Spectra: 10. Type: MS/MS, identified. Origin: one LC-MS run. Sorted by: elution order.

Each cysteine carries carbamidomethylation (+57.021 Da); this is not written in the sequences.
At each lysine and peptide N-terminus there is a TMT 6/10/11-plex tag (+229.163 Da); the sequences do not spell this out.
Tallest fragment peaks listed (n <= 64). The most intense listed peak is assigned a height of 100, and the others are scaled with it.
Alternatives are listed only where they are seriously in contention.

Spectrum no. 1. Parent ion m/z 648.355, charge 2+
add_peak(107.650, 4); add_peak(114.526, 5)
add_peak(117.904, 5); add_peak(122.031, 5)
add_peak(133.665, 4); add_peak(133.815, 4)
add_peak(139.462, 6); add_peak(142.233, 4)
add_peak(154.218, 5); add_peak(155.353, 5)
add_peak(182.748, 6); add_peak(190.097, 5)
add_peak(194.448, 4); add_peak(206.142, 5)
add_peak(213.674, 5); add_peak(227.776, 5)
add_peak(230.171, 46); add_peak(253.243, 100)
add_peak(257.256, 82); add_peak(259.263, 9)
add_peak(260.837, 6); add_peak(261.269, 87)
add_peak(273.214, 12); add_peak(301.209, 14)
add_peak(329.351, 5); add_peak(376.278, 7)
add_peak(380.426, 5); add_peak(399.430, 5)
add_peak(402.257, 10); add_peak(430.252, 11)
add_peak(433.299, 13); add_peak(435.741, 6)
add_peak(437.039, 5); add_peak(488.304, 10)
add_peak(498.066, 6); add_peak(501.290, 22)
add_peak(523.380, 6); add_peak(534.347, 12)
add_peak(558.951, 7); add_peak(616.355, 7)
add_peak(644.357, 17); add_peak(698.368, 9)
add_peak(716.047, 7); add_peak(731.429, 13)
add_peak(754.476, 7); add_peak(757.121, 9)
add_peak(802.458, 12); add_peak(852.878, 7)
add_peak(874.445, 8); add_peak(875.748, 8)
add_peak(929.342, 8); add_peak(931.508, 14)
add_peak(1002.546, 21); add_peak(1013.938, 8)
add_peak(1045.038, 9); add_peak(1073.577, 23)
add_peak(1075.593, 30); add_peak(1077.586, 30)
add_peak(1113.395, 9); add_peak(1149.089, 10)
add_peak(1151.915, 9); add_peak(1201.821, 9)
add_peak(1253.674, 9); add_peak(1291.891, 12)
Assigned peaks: {"376.278": "y1", "433.299": "y2", "534.347": "y3", "301.209": "b1", "430.252": "b2", "501.290": "b3", "731.429": "y5-CH4SO", "931.508": "y7-CH4SO", "698.368": "b5-CH4SO", "273.214": "a1", "402.257": "a2", "616.355": "precursor-CH4SO++", "230.171": "cleaved tag"}
Proposed peptide: AEAM(+15.99)NTGK
Estimated probability: 90%
Lower-ranked matches: -
Intensity explained: 22%; Measured neutral mass: 1294.695 Da

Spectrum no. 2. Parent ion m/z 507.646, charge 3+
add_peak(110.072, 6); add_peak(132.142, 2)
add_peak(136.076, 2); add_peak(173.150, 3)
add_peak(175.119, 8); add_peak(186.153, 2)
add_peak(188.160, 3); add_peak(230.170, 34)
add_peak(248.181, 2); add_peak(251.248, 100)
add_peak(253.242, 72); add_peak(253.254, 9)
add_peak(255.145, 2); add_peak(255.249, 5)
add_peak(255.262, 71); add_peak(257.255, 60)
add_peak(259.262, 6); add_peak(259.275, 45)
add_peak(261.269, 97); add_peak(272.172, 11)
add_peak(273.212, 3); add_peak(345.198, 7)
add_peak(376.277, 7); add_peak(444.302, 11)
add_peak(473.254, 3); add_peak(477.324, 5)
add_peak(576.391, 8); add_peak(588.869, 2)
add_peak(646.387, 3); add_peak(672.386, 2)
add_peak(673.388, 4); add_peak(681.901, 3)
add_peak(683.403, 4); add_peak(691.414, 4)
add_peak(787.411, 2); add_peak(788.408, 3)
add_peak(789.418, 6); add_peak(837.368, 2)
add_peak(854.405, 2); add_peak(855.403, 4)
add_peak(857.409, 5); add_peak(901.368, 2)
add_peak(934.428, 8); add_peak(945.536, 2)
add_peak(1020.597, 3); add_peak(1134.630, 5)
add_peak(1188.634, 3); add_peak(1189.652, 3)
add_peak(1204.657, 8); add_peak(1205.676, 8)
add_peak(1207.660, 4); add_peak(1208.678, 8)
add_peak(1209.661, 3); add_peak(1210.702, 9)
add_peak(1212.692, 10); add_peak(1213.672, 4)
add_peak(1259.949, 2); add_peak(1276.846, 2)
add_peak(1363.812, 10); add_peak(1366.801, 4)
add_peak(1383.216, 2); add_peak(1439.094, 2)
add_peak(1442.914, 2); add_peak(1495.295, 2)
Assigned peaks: {"376.277": "y1", "477.324": "y2", "576.391": "y3", "691.414": "y4", "588.869": "y6++", "345.198": "b1", "473.254": "b2", "945.536": "b4", "230.170": "cleaved tag"}
Proposed peptide: DQKDVTK
Estimated probability: 90%
Lower-ranked matches: -
Intensity explained: 10%; Measured neutral mass: 1519.916 Da

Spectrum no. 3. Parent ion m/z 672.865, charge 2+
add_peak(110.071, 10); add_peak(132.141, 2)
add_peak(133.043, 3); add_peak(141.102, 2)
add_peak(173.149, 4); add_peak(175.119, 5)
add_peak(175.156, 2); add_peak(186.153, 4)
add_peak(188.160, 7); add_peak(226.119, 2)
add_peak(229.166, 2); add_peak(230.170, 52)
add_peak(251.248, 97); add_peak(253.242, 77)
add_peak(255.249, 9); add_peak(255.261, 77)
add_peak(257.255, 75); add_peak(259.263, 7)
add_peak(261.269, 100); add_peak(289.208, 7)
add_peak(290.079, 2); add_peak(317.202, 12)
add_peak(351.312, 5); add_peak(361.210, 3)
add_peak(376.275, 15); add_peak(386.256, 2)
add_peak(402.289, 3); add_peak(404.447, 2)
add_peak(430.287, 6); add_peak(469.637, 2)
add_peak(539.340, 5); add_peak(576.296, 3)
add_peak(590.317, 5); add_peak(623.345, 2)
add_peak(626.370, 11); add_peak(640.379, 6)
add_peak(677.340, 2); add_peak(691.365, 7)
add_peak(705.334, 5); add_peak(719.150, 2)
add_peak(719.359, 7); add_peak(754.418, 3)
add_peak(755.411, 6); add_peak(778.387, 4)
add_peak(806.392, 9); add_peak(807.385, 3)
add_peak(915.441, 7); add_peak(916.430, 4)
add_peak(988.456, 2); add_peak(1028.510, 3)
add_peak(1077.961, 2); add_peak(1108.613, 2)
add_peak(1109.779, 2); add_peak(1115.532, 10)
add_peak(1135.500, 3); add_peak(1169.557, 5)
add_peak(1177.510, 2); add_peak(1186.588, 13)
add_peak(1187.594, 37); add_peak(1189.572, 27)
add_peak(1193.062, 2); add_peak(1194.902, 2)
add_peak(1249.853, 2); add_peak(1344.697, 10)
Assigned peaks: {"376.275": "y1", "539.340": "y2", "626.370": "y3", "755.411": "y4", "915.441": "y5", "317.202": "b1", "430.287": "b2", "590.317": "b3", "719.359": "b4", "806.392": "b5", "289.208": "a1", "402.289": "a2", "691.365": "a4", "133.043": "imm C(cam)", "230.170": "cleaved tag"}
Proposed peptide: SICESYK
Estimated probability: 90%
Lower-ranked matches: -
Intensity explained: 19%; Measured neutral mass: 1343.715 Da

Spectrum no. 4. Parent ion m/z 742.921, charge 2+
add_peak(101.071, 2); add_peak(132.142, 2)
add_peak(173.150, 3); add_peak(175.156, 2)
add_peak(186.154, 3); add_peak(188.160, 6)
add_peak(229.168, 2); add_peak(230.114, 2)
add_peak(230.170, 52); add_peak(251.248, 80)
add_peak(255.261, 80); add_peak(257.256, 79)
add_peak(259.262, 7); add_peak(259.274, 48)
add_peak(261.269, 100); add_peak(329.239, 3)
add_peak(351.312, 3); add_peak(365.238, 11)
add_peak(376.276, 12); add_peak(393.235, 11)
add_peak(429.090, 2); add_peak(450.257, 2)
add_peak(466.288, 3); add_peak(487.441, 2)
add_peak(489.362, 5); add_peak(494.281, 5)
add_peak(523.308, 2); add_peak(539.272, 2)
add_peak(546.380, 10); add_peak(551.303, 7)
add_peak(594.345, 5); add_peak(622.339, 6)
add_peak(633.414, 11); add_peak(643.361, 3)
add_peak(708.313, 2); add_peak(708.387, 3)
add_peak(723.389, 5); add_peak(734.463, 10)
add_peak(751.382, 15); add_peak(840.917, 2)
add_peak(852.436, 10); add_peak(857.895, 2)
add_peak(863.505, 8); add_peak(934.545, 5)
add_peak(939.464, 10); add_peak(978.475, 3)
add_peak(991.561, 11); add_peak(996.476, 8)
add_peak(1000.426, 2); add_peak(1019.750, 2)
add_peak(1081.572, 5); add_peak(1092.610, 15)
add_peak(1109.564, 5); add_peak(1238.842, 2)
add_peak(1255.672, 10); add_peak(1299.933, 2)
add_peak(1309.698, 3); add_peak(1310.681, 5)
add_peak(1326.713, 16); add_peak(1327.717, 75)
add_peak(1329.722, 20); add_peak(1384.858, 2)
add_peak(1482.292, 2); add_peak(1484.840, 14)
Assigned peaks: {"376.276": "y1", "489.362": "y2", "546.380": "y3", "633.414": "y4", "734.463": "y5", "863.505": "y6", "934.545": "y7", "991.561": "y8", "1092.610": "y9", "393.235": "b1", "494.281": "b2", "551.303": "b3", "622.339": "b4", "751.382": "b5", "852.436": "b6", "939.464": "b7", "996.476": "b8", "1109.564": "b9", "978.475": "b8-H2O", "365.238": "a1", "466.288": "a2", "523.308": "a3", "594.345": "a4", "723.389": "a5", "1081.572": "a9", "1484.840": "precursor", "230.114": "TGA internal", "230.170": "cleaved tag"}
Proposed peptide: YTGAETSGLK
Estimated probability: 99%
Lower-ranked matches: -
Intensity explained: 31%; Measured neutral mass: 1483.827 Da

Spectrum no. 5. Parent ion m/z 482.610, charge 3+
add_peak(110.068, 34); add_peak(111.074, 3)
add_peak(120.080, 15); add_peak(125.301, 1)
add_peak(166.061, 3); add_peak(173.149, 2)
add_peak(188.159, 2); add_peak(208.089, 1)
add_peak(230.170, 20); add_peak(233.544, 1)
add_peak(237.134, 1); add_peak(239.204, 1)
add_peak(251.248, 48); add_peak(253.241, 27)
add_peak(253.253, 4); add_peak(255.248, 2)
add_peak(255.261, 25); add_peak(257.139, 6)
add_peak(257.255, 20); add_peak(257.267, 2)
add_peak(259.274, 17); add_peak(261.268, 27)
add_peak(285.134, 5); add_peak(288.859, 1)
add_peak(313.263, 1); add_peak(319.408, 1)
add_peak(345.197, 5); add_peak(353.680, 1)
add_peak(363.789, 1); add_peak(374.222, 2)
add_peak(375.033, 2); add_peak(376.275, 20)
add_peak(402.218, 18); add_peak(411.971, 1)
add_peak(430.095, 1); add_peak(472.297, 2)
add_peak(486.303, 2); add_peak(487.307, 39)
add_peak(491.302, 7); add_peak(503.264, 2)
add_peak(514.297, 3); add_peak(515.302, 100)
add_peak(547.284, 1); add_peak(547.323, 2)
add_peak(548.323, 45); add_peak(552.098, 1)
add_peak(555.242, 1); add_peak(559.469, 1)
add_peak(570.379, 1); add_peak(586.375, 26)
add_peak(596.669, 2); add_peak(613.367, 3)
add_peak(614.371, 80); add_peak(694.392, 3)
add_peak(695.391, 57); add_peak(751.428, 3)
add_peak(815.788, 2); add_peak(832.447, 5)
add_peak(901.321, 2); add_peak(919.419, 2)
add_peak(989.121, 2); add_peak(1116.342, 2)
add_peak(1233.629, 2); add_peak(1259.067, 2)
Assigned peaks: {"376.275": "y1", "491.302": "y2", "548.323": "y3", "695.391": "y4", "832.447": "y5", "345.197": "b1", "402.218": "b2", "515.302": "b3", "614.371": "b4", "751.428": "b5", "374.222": "a2", "487.307": "a3", "586.375": "a4", "237.134": "VH internal", "257.139": "HF-CO internal", "285.134": "HF internal", "120.080": "imm F", "230.170": "cleaved tag"}
Proposed peptide: DGLVHFGDK
Estimated probability: 99%
Lower-ranked matches: -
Intensity explained: 63%; Measured neutral mass: 1444.808 Da

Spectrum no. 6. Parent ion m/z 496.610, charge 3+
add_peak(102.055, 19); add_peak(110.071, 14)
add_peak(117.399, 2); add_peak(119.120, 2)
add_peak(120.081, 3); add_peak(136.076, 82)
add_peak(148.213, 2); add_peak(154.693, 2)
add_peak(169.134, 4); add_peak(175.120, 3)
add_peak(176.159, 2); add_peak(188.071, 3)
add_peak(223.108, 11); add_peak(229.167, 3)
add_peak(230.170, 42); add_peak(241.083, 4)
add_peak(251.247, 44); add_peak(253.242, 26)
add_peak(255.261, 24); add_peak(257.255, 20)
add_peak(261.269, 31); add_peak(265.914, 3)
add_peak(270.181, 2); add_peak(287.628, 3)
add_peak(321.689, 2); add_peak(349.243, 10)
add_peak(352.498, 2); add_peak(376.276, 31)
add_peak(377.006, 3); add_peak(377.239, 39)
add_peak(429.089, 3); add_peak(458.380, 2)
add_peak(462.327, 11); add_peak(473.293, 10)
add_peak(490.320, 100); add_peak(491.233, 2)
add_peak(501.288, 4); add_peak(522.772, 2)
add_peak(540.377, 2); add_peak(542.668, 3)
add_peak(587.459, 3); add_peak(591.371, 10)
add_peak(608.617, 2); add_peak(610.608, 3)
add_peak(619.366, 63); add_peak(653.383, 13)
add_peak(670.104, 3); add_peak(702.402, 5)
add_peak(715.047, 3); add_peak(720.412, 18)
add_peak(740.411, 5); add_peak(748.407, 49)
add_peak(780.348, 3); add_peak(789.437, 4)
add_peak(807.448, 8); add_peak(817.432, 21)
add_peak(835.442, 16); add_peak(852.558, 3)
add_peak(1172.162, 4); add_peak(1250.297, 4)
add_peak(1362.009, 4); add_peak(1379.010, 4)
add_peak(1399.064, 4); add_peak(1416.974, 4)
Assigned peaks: {"376.276": "y1", "653.383": "y3", "740.411": "y4", "377.239": "b1", "490.320": "b2", "619.366": "b3", "748.407": "b4", "835.442": "b5", "473.293": "y2-NH3", "817.432": "b5-H2O", "349.243": "a1", "462.327": "a2", "591.371": "a3", "720.412": "a4", "807.448": "a5", "102.055": "imm E", "120.081": "imm F", "136.076": "imm Y", "230.170": "cleaved tag"}
Proposed peptide: FLEESYNK
Estimated probability: 99%
Lower-ranked matches: -
Intensity explained: 66%; Measured neutral mass: 1486.808 Da

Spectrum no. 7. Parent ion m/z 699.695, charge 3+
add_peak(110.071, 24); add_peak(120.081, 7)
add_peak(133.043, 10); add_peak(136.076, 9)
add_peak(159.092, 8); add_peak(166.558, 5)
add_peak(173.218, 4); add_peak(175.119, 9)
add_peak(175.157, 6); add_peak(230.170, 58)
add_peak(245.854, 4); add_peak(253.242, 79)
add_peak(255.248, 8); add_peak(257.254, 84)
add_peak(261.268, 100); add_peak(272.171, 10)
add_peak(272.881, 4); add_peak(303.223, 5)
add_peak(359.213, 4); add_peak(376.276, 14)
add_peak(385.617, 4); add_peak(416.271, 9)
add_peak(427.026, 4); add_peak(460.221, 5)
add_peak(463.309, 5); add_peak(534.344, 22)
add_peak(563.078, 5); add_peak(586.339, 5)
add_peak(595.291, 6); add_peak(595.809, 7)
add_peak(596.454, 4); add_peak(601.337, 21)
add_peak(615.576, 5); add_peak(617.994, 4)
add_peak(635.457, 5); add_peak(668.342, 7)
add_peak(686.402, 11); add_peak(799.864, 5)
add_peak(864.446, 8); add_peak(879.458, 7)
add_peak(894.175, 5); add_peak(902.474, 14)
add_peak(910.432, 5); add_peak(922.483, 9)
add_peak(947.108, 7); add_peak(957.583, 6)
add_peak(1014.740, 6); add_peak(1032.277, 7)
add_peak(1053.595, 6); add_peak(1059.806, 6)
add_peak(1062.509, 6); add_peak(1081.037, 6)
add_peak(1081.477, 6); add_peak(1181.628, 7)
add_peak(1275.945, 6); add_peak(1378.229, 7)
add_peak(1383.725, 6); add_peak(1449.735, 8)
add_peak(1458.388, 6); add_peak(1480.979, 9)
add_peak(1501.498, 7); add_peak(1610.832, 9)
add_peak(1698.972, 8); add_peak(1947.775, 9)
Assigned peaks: {"376.276": "y1", "463.309": "y2", "534.344": "y3", "922.483": "y6", "416.271": "b2", "686.402": "b5", "902.474": "b7", "1062.509": "b8", "133.043": "imm C(cam)", "230.170": "cleaved tag"}
Proposed peptide: SVVGNTDCIDCIASK
Estimated probability: 90%
Lower-ranked matches: -
Intensity explained: 20%; Measured neutral mass: 2096.063 Da

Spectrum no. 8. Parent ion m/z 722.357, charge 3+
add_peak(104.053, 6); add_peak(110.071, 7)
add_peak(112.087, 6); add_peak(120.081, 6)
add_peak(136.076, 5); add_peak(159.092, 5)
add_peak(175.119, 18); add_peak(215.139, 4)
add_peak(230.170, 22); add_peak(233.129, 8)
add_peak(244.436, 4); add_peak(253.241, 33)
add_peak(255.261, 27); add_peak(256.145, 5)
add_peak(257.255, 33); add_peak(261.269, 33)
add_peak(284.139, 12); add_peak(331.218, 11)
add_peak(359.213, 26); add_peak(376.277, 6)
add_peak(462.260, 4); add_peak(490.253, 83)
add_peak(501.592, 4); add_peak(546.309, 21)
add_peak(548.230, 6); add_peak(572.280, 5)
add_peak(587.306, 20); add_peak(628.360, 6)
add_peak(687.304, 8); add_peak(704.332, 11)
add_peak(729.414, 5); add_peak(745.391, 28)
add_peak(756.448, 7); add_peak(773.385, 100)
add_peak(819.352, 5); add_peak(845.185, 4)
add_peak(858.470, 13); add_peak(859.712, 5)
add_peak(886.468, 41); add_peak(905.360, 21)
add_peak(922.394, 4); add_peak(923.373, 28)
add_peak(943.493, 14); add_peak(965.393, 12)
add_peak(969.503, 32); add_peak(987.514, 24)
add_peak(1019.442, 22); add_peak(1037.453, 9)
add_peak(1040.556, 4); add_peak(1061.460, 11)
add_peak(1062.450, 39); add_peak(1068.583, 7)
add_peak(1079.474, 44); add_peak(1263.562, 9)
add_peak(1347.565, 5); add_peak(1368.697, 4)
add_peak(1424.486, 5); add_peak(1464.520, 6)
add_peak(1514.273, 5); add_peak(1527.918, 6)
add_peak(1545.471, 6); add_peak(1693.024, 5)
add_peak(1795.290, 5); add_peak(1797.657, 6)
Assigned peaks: {"175.119": "y1", "331.218": "y2", "704.332": "y5", "819.352": "y6", "1079.474": "y8", "359.213": "b1", "490.253": "b2", "587.306": "b3", "773.385": "b4", "886.468": "b5", "987.514": "b6", "572.280": "y4-NH3", "687.304": "y5-NH3", "965.393": "y7-NH3", "1061.460": "y8-H2O", "1062.450": "y8-NH3", "969.503": "b6-H2O", "1068.583": "b7-H2O", "462.260": "a2", "745.391": "a4", "858.470": "a5", "215.139": "LT internal", "256.145": "PW-CO internal", "284.139": "PW internal", "104.053": "imm M", "112.087": "imm R-NH3", "136.076": "imm Y", "159.092": "imm W", "230.170": "cleaved tag"}
Proposed peptide: EMPWLTVPYDDEERR
Estimated probability: 99%
Lower-ranked matches: -
Intensity explained: 61%; Measured neutral mass: 2164.049 Da

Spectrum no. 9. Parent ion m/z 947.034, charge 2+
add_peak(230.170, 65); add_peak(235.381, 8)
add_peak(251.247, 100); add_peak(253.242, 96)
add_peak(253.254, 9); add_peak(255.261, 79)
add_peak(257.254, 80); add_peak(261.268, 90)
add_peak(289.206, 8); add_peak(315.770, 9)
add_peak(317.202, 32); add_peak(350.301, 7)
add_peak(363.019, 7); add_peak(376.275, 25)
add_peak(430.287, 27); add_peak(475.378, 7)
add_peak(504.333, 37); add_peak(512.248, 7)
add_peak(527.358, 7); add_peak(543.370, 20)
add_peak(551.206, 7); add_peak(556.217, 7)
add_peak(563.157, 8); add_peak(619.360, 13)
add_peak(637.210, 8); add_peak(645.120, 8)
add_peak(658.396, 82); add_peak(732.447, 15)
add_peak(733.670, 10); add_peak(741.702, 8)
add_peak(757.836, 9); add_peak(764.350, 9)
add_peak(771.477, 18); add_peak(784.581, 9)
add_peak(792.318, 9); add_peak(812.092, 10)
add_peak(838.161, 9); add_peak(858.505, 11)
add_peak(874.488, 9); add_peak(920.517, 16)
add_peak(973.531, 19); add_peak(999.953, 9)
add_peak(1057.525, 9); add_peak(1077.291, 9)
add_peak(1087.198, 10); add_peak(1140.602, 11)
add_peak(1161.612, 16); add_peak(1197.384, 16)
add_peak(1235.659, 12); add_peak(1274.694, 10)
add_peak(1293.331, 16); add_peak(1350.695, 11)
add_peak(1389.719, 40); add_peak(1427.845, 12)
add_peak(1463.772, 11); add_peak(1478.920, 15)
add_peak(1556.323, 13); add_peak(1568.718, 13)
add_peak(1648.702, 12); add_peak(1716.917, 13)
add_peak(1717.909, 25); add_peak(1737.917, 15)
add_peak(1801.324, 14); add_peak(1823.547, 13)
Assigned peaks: {"376.275": "y1", "504.333": "y2", "619.360": "y3", "732.447": "y4", "920.517": "y6", "1235.659": "y9", "1350.695": "y10", "1463.772": "y11", "317.202": "b1", "430.287": "b2", "543.370": "b3", "658.396": "b4", "771.477": "b5", "858.505": "b6", "973.531": "b7", "1161.612": "b9", "1274.694": "b10", "1389.719": "b11", "289.206": "a1", "230.170": "cleaved tag"}
Proposed peptide: SLLDLSDTSIDQK
Estimated probability: 99%
Lower-ranked matches: -
Intensity explained: 36%; Measured neutral mass: 1892.053 Da

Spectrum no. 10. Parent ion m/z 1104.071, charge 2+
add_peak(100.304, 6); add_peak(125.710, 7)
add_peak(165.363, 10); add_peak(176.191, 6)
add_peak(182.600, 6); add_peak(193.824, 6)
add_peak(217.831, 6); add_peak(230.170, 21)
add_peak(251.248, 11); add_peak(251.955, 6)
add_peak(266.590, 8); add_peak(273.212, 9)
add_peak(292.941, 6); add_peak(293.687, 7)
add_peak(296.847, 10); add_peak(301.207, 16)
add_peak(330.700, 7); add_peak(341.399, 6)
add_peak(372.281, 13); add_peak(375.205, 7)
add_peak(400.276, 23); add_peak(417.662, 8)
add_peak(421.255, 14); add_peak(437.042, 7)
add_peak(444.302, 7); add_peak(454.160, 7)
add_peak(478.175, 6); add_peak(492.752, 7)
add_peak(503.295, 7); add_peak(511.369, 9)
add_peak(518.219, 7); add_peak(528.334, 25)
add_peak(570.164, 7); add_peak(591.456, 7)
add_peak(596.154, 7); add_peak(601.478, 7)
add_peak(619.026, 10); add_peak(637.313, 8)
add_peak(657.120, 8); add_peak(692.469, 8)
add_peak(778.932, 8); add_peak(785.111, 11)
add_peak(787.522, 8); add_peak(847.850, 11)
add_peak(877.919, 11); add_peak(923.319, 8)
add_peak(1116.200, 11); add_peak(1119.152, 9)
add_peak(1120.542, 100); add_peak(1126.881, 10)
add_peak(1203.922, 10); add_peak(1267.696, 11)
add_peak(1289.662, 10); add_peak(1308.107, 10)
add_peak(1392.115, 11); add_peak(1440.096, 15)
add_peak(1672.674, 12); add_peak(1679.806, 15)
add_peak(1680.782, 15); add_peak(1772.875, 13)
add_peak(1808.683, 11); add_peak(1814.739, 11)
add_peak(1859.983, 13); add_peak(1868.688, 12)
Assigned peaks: {"421.255": "y3", "1120.542": "y9", "1679.806": "y14", "301.207": "b1", "400.276": "b2", "528.334": "b3", "273.212": "a1", "372.281": "a2", "230.170": "cleaved tag"}
Proposed peptide: AVQPYLADPEFNPDFVR
Estimated probability: 90%
Lower-ranked matches: -
Intensity explained: 33%; Measured neutral mass: 2206.127 Da

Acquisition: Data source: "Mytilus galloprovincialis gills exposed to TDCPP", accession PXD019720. Sampled organism(s): Mytilus galloprovincialis. Experimental condition: run type: fraction series; material: gills; mixed conditions: control, solvent control (acetone) and TDCPP 10 µg/L at 7 and 28 days; extract: high pH reversed-phase peptide fraction; fraction: fraction 4. The protease here was trypsin. The mass spectrometer was LTQ Orbitrap Elite.